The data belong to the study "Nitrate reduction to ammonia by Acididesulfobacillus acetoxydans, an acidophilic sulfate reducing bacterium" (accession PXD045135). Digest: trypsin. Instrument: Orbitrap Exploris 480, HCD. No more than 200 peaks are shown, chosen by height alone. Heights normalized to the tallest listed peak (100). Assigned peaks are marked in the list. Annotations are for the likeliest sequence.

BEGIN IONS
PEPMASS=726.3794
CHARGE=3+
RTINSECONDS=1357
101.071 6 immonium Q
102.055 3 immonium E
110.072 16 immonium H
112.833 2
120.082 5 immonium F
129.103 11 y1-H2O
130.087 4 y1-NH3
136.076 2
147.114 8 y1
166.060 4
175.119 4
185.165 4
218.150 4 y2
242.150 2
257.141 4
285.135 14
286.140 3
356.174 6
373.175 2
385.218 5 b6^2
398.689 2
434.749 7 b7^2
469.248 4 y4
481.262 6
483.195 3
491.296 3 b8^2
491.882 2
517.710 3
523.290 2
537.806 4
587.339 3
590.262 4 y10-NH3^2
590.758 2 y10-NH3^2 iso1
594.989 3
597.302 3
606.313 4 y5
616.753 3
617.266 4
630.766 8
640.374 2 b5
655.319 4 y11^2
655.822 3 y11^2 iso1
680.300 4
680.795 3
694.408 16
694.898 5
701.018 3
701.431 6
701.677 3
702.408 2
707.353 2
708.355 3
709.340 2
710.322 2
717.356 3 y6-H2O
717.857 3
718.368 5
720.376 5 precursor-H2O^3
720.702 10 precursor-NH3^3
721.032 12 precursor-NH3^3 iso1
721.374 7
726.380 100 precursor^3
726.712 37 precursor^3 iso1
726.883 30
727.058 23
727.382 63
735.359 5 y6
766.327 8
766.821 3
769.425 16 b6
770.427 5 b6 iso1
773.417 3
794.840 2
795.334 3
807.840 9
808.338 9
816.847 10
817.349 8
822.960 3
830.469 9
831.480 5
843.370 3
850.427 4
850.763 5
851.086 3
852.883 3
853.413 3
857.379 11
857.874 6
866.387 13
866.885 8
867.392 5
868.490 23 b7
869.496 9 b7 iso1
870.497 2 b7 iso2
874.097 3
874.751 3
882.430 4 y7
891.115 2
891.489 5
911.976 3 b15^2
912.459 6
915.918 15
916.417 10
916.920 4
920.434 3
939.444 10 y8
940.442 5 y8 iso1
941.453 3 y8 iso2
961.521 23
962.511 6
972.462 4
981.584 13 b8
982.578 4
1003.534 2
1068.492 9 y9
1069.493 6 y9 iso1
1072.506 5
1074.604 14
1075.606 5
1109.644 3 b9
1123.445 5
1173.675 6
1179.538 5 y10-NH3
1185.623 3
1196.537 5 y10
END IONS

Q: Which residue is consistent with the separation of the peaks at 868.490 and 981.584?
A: That is a gap of 113.094, so it matches leucine or isoleucine (L/I) (residue mass 113.084).

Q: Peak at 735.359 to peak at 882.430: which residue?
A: The separation is 147.071, consistent with phenylalanine (F) at residue mass 147.068.

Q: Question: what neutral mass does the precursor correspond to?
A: Computed: 2176.116 Da. Method: (m/z − 1.00728) × 3.

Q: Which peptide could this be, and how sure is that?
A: LREQLEVLQEGFEHNHAK, almost certain

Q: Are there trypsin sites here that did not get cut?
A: n = 1; after R2.

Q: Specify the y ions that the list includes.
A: y1, y2, y4, y5, y6, y7, y8, y9, y10 and y11.

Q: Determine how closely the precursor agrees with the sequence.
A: Taking 726.3748 as the calculated m/z, the error equals +6.4 ppm.

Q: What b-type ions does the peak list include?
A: b5, b6, b7, b8, b9 and b15.